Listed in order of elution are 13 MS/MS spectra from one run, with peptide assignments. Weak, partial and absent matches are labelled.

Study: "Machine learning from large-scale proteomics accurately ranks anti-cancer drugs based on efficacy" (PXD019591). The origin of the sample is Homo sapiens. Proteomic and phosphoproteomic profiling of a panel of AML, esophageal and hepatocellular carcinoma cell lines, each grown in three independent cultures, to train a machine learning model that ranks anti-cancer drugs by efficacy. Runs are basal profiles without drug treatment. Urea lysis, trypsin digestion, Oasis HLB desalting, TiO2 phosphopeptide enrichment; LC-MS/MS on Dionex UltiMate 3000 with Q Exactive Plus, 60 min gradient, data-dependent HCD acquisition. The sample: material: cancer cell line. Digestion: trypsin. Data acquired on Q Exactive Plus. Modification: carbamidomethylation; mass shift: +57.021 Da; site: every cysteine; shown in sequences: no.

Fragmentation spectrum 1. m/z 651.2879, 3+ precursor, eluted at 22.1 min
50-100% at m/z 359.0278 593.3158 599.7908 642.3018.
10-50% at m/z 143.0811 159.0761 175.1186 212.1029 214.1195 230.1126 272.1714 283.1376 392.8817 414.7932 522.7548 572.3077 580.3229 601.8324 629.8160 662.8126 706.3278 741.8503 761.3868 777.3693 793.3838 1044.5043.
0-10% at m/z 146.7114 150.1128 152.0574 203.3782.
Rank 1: AAASAASGS[Phospho]PGPGEGSAGGEKR
Reliability: strong
Chemical formula: C74H123N26O34P; Specificity: one end was not made by the enzyme
Labelled peaks: 143.0811 is b2; 159.0761 is int AS; 175.1186 is y1; 212.1029 is int GPG; 214.1195 is b3; 230.1126 is int AAS; 283.1376 is b4-H2O; 522.7548 is y11^2; 599.7908 is y13^2; 662.8126 is y15-H3PO4^2; 706.3278 is y16-H3PO4^2; 741.8503 is y17-H3PO4^2; 761.3868 is y8; 777.3693 is y18-H3PO4^2; 1044.5043 is y11

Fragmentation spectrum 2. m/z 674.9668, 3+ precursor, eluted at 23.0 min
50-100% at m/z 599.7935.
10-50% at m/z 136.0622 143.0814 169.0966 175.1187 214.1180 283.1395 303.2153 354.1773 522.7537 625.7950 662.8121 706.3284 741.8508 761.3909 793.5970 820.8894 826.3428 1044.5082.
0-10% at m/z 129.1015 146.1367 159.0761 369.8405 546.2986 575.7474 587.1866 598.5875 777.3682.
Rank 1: AAAASAASGS[Phospho]PGPGEGSAGGEKR
Reliability: strong
Chemical formula: C77H128N27O35P; Specificity: one end was not made by the enzyme
Labelled peaks: 143.0814 is b2; 159.0761 is int AS; 175.1187 is y1; 214.1180 is b3; 303.2153 is y2; 354.1773 is b5-H2O; 522.7537 is y11^2; 546.2986 is y5; 599.7935 is y13^2; 662.8121 is y15-H3PO4^2; 706.3284 is y16-H3PO4^2; 741.8508 is y17-H3PO4^2; 761.3909 is y8; 777.3682 is y18-H3PO4^2; 820.8894 is y19-H3PO4^2; 1044.5082 is y11

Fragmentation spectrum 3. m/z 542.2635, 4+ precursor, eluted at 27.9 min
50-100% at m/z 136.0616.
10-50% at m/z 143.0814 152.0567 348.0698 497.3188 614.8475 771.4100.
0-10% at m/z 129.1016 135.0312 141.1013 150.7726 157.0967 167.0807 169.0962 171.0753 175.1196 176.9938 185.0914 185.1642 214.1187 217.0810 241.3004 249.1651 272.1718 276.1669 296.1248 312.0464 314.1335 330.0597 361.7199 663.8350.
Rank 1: AAAPSEPSEPSRPS[Phospho]PQPKPR
Reliability: moderate
Not ruled out: AAAPSEPSEPS[Phospho]RPSPQPKPR (very weak)
Labelled peaks, assuming the first: 143.0814 is b2; 175.1196 is y1; 214.1187 is b3; 249.1651 is y4^2; 272.1718 is y2; 296.1248 is int PSE-H2O; 314.1335 is int PSE; 361.7199 is y6^2; 497.3188 is y4; 614.8475 is y11-H3PO4^2; 663.8350 is y11^2; 771.4100 is y14-H3PO4^2

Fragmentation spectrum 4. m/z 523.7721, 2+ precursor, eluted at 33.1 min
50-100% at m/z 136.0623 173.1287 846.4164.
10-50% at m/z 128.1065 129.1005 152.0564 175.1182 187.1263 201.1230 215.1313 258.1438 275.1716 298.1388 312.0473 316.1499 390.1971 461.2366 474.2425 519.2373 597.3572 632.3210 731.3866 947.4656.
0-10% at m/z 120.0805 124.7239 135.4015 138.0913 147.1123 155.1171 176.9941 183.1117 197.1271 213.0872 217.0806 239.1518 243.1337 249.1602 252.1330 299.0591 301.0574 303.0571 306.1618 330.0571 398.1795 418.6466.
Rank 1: VTDVLEDQK
Reliability: very strong
Chemical formula: C44H75N11O18; Specificity: one end was not made by the enzyme
Labelled peaks: 129.1005 is y1-H2O; 147.1123 is y1; 173.1287 is a2; 183.1117 is b2-H2O; 201.1230 is b2; 217.0806 is int TD; 243.1337 is int LE; 258.1438 is y2-NH3; 275.1716 is y2; 298.1388 is b3-H2O; 316.1499 is b3; 390.1971 is y3; 474.2425 is y8^2; 519.2373 is y4; 632.3210 is y5; 731.3866 is y6; 846.4164 is y7; 947.4656 is y8

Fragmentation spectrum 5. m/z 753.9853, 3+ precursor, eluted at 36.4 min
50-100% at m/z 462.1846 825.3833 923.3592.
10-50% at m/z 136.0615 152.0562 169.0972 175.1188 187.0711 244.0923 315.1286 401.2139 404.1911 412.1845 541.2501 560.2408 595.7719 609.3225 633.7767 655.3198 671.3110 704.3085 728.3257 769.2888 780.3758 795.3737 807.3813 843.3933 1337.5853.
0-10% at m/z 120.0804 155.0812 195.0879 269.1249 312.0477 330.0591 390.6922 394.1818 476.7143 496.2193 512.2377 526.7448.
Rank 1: GHAGAFPAAGDAGEGAPGGGSS[Phospho]PER
Reliability: moderate
Not ruled out: GHAGAFPAAGDAGEGAPGGGS[Phospho]SPER (very weak)
Labelled peaks, assuming the first: 120.0804 is imm F; 155.0812 is int PG; 169.0972 is int PA; 175.1188 is y1; 187.0711 is int DA; 195.0879 is b2; 244.0923 is int AGD; 269.1249 is int PGGG; 315.1286 is int AAGD; 390.6922 is b9^2; 394.1818 is b5; 401.2139 is y3; 412.1845 is int PAAGD; 462.1846 is y9^2; 476.7143 is b11^2; 512.2377 is b12^2; 541.2501 is b6; 633.7767 is b15^2; 671.3110 is y7-H3PO4; 728.3257 is y8-H3PO4; 769.2888 is y7; 780.3758 is b9; 825.3833 is y9-H3PO4; 923.3592 is y9; 1337.5853 is b16

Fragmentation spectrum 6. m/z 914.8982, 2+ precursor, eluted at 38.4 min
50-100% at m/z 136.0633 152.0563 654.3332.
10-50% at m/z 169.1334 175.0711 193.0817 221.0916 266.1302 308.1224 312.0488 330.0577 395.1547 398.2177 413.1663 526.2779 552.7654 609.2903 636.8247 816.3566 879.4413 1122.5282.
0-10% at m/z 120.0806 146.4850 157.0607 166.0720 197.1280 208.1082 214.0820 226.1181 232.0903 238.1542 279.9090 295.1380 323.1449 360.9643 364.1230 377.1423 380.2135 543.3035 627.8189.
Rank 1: FIHQQPQSSS[Phospho]PVYGSS
Reliability: very weak
Not ruled out: FIHQQPQS[Phospho]SSPVYGSS (very weak); FIHQQPQSS[Phospho]SPVYGSS (very weak)
Labelled peaks, assuming the first: 120.0806 is imm F; 175.0711 is y2-H2O; 193.0817 is y2; 232.0903 is y3-H2O; 308.1224 is int YGS; 380.2135 is b3-H2O; 395.1547 is y4-H2O; 398.2177 is b3; 413.1663 is y4; 526.2779 is b4; 609.2903 is y6; 654.3332 is b5; 879.4413 is b7; 1122.5282 is b10-H3PO4

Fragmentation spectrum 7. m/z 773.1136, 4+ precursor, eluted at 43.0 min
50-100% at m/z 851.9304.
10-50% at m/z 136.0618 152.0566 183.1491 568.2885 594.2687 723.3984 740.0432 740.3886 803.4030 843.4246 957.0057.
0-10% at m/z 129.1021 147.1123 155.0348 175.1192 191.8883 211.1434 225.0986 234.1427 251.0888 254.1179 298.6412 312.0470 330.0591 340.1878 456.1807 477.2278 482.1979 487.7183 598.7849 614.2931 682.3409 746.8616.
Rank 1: SHSTS[Phospho]PQGLDSPLPLEGSGAHQVLHNESK
Reliability: weak
Not ruled out: SHSTSPQGLDS[Phospho]PLPLEGSGAHQVLHNESK (very weak); SHS[Phospho]TSPQGLDSPLPLEGSGAHQVLHNESK (very weak); SHST[Phospho]SPQGLDSPLPLEGSGAHQVLHNESK (very weak)
Labelled peaks, assuming the first: 129.1021 is y1-H2O; 147.1123 is y1; 183.1491 is int PL-CO; 211.1434 is int PL; 225.0986 is b2; 234.1427 is y2; 298.6412 is y5-H2O^2; 340.1878 is int PLE; 477.2278 is y4; 482.1979 is b5-H3PO4; 568.2885 is y16^3; 614.2931 is y5; 682.3409 is y13^2; 746.8616 is y14^2; 803.4030 is y15^2; 851.9304 is y16^2; 957.0057 is y18^2

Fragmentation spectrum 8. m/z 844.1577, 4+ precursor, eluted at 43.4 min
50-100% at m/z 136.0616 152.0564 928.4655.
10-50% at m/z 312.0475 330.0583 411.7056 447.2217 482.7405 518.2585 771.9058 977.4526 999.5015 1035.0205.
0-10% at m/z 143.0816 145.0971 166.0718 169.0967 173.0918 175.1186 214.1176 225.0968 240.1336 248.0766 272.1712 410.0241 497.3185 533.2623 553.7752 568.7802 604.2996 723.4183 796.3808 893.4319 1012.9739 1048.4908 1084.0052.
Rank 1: TAPAAPAEDAVAAAAAAPS[Phospho]EPSEPSRPSPQ[Deamidated]PKPR
Reliability: moderate
Labelled peaks: 145.0971 is a2; 173.0918 is b2; 175.1186 is y1; 214.1176 is int AAA; 240.1336 is int APA; 272.1712 is y2; 497.3185 is y4; 723.4183 is y6; 771.9058 is y14-H2O^2; 928.4655 is y17-H3PO4^2; 977.4526 is y17^2; 999.5015 is y19-H3PO4^2; 1012.9739 is y18^2; 1035.0205 is y20-H3PO4^2; 1048.4908 is y19^2; 1084.0052 is y20^2

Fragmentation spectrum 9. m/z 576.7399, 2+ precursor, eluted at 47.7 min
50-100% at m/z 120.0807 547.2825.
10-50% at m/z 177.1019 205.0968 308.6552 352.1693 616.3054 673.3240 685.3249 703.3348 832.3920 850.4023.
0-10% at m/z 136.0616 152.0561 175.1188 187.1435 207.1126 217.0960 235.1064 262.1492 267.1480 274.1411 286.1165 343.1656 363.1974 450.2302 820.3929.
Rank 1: GFFSS[Phospho]PSTSR
Reliability: very strong
Chemical formula: C47H70N13O19P; Specificity: one end was not made by the enzyme
Labelled peaks: 120.0807 is imm F; 175.1188 is y1; 177.1019 is a2; 205.0968 is b2; 207.1126 is int FS-CO; 217.0960 is int FS-H2O; 235.1064 is int FS; 262.1492 is y2; 308.6552 is y6-H3PO4^2; 363.1974 is y3; 450.2302 is y4; 547.2825 is y5; 616.3054 is y6-H3PO4; 703.3348 is y7-H3PO4; 850.4023 is y8-H3PO4

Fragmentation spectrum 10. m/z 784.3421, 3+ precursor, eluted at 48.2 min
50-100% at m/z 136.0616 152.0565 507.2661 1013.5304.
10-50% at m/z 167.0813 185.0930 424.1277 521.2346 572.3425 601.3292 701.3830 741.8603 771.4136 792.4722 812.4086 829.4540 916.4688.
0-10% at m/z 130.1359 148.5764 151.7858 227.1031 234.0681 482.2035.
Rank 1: QMPESEGPSS[Phospho]LDPSQEGPTGLK
Reliability: very weak
Not ruled out: QMPESEGPS[Phospho]SLDPSQEGPTGLK (very weak); QMPES[Phospho]EGPSSLDPSQEGPTGLK (very weak)
Labelled peaks, assuming the first: 167.0813 is int PS-H2O; 185.0930 is int PS; 227.1031 is int PE; 507.2661 is y10^2; 572.3425 is y6; 701.3830 is y7; 812.4086 is y8-NH3; 829.4540 is y8; 916.4688 is y9; 1013.5304 is y10

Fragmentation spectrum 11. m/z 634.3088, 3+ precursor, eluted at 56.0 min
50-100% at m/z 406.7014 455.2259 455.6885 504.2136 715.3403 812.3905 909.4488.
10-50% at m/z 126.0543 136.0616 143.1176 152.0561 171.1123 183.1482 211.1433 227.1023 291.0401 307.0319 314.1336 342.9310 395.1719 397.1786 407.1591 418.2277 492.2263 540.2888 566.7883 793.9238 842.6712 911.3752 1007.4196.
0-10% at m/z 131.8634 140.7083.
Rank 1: GLTPESPIVPPPMS[Phospho]PSSK
Reliability: strong
Chemical formula: C81H134N19O29PS; Specificity: one end was not made by the enzyme
Labelled peaks: 143.1176 is a2; 171.1123 is b2; 183.1482 is int PI-CO; 211.1433 is int PI; 227.1023 is int PE; 314.1336 is int PES; 406.7014 is y8-H3PO4^2; 407.1591 is y7^2; 418.2277 is y4; 455.2259 is y9-H3PO4^2; 455.6885 is y8^2; 504.2136 is y9^2; 715.3403 is y7-H3PO4; 812.3905 is y8-H3PO4; 909.4488 is y9-H3PO4; 1007.4196 is y9

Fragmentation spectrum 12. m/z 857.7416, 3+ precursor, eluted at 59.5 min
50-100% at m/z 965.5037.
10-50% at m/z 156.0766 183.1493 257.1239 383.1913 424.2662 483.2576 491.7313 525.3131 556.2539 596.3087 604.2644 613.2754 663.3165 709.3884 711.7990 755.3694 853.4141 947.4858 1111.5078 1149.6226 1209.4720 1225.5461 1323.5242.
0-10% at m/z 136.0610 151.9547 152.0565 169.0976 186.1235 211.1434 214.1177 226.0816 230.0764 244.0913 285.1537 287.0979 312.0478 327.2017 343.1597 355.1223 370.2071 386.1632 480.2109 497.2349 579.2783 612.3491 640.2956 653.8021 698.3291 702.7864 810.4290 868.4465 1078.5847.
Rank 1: RGPLTSGS[Phospho]DEENVALPLGDNVLTH
Reliability: strong
Not ruled out: RGPLTS[Phospho]GSDEENVALPLGDNVLTH (very weak)
Chemical formula: C105H172N31O42P; Specificity: one end was not made by the enzyme
Labelled peaks, assuming the first: 156.0766 is y1; 183.1493 is int PL-CO; 186.1235 is int NV-CO; 211.1434 is int PL; 214.1177 is int NV; 226.0816 is int EN-H2O; 230.0764 is int DN; 244.0913 is int EN; 257.1239 is y2; 285.1537 is int NVA; 287.0979 is int GDN; 327.2017 is int NVL; 343.1597 is int ENV; 370.2071 is y3; 383.1913 is int PLGD; 386.1632 is int GDNV; 424.2662 is b4; 483.2576 is y9^2; 491.7313 is b10-H3PO4^2; 497.2349 is int PLGDN; 525.3131 is b5; 556.2539 is b11-H3PO4^2; 612.3491 is b6; 613.2754 is b12-H3PO4^2; 698.3291 is b14-H3PO4^2; 702.7864 is b13-H2O^2; 711.7990 is b13^2; 755.3694 is y7; 853.4141 is b9-H3PO4; 868.4465 is y8; 947.4858 is y9-H2O; 965.5037 is y9; 1078.5847 is y10; 1111.5078 is b11-H3PO4; 1149.6226 is y11; 1209.4720 is b11; 1225.5461 is b12-H3PO4; 1323.5242 is b12

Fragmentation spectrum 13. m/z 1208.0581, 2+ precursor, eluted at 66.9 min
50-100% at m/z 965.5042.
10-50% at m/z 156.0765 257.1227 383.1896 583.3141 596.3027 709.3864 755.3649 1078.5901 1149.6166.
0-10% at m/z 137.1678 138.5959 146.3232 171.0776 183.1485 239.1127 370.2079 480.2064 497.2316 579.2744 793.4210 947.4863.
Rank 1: GPLTSGS[Phospho]DEENVALPLGDNVLTH
Reliability: very weak
Not ruled out: GPLTS[Phospho]GSDEENVALPLGDNVLTH (very weak); GPLT[Phospho]SGSDEENVALPLGDNVLTH (very weak)
Labelled peaks, assuming the first: 156.0765 is y1; 239.1127 is y2-H2O; 257.1227 is y2; 370.2079 is y3; 383.1896 is int PLGD; 497.2316 is int PLGDN; 583.3141 is y5; 596.3027 is int PLGDNV; 755.3649 is y7; 947.4863 is y9-H2O; 965.5042 is y9; 1078.5901 is y10; 1149.6166 is y11